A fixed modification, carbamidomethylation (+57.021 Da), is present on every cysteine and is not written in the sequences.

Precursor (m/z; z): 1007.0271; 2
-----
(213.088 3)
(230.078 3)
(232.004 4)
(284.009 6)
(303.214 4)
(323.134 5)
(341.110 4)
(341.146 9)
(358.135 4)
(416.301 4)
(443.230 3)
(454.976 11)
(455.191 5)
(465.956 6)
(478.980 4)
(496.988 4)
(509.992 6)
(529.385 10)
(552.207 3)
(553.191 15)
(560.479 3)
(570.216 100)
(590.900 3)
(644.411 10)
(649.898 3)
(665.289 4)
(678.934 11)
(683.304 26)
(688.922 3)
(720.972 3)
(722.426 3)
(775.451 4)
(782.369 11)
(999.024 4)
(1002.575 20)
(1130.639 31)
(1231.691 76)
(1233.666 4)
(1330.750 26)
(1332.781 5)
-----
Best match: [-17.0265]-QTQNDLVTGANLMDIIRK, confident, 99%
Calculated mass: 2012.0361 Da | Precursor mass error: +1.8 ppm | Explained intensity: 81% | Measured neutral mass: 2012.040 Da | Order not fixed by the main ion series: Q1-T2, G9-A10, N11-L12, R17-K18
Peak identities: {"b2": 213.088, "internal ND": 230.078, "y2": 303.214, "b3-H2O": 323.134, "b3": 341.146, "internal QND": 358.135, "y3": 416.301, "b4": 455.191, "y4": 529.385, "b5-H2O": 552.207, "b5-NH3": 553.191, "b5": 570.216, "y5": 644.411, "b6-H2O": 665.289, "b6": 683.304, "y13++": 722.426, "y6": 775.451, "b7": 782.369, "y8": 1002.575, "y10": 1130.639, "y11": 1231.691, "y12": 1330.750}

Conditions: The sample material stems from Homo sapiens. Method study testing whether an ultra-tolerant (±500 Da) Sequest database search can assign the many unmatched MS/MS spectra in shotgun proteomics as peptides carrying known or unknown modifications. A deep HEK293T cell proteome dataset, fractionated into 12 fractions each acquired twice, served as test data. Recorded for this sample: strain: HEK293T; material: cells; method: Q Exactive, data-dependent MS/MS. Digestion of the proteins employed trypsin. Fragmentation mode: HCD.